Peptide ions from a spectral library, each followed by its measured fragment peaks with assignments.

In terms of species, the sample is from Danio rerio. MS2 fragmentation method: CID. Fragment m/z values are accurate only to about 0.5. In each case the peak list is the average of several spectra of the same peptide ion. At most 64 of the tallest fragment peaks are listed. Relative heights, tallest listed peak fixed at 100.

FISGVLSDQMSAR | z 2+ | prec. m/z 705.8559
333.40 17 y3
454.60 20 y8^2
459.20 17
464.20 15 y4
486.20 17 b5-H2O
504.20 42 b5
567.20 26
573.40 15
575.40 19 y5-NH3
592.20 26 y5
617.40 27 b6
696.40 46
697.20 58 precursor-H2O^2
701.20 18
794.40 77 y7
865.40 20
907.40 100 y8
909.40 19
1006.60 13 y9
1150.60 23 y11
Probability correct: 99%

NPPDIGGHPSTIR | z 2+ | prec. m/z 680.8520
291.00 8
310.20 5
390.20 5
407.20 5 b4-NH3
424.20 6 b4
469.20 19
469.80 13
520.20 11 b5-NH3
526.80 7 y10^2
537.40 7 b5
566.40 6
566.80 7
572.80 18
573.40 57 y5
574.40 17 y5 M+1
575.40 68 y11^2
575.80 42
576.40 13
576.80 7
577.40 10
578.40 5
614.80 43
615.40 27
615.80 10
616.40 6
623.80 89 y12^2
624.40 55
624.80 26
625.40 9
651.40 5 b7
651.80 6
654.80 7
655.40 6
663.40 8
663.80 28
664.40 17
664.80 8
665.40 6
671.80 32 precursor-H2O^2
672.40 100
672.80 68 precursor-NH3^2
673.40 21
673.80 7
674.40 5
710.40 9 y6
711.40 5 y6 M+1
767.40 10 y7
768.40 5 y7 M+1
771.40 8 b8-NH3
772.40 5 b8-NH3 M+1
788.40 22 b8
789.40 9 b8 M+1
824.40 31 y8
825.40 14 y8 M+1
826.40 6
937.60 28 y9
938.60 11 y9 M+1
939.60 5
1052.60 15 y10
1053.60 9 y10 M+1
1149.80 23 y11
1150.80 12 y11 M+1
1151.60 6
1186.60 6 b12
Probability correct: 99%

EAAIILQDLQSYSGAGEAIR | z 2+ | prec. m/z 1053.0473
359.40 17 y3
544.40 17
545.40 100 y5
616.40 23 y6
617.40 15
673.40 77 y7
674.40 22 y7 M+1
694.40 20
760.40 87 y8
761.40 49 y8 M+1
762.00 20
762.40 22
836.60 16 b8-H2O
839.40 19
923.60 35 y9
949.60 17 b9-H2O
950.60 17
954.80 16
965.60 23
967.60 21 b9
968.00 20
968.60 18
999.60 39
1010.60 47 y10
1011.60 37 y10 M+1
1016.80 15
1017.40 15
1035.40 24
1036.40 18
1040.80 25
1042.20 18
1043.00 25
1044.00 46 precursor-H2O^2
1044.80 42
1045.20 21
1045.60 24
1046.00 18
1095.80 20 b10
1096.80 29
1097.60 15
1105.80 20
1121.80 22
1123.60 17
1133.60 20
1138.60 37 y11
1139.40 20 y11 M+1
1165.80 25
1182.60 19 b11
1262.60 25
1301.60 18
1321.60 34
1345.80 19 b12
1346.80 15 b12 M+1
1414.60 20
1432.80 27 b13
1433.80 18 b13 M+1
1494.60 15
1561.00 26 b15
1561.80 16 b15 M+1
1608.00 16 y15
1819.40 22
1913.00 22 b19-H2O
1931.20 16
1932.00 33
Probability correct: 99%

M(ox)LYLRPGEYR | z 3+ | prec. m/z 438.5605
232.60 15
233.00 14
260.80 10
274.20 6
303.20 9
310.80 13
311.20 8 y5^2
312.20 6
338.20 22 y2
343.20 6
388.20 9
389.20 14 y6^2
402.20 6
403.40 6
410.80 8
411.20 12
411.60 6
416.20 7
417.40 92
418.60 7
420.20 8
421.40 12
421.80 14
424.20 15 b3 or b7^2
425.20 8
426.00 11
427.60 8
428.20 13
428.60 8
430.20 6
431.20 8
432.00 12
432.80 18 precursor-H2O^3
433.20 24
433.60 23
444.80 15
445.40 33
445.80 41 y7^2
446.40 22
446.80 13
449.00 15
451.80 6
454.40 10
455.20 7
457.20 7
484.80 6
488.40 9
489.00 6
527.00 98
527.40 100 y8^2
527.80 43
546.20 6
553.40 7
554.40 7
583.60 11
584.00 8 y9^2
587.80 6
588.40 8
588.80 10
589.20 8
589.80 6
602.20 8
621.00 10
716.20 8
Probability correct: 99%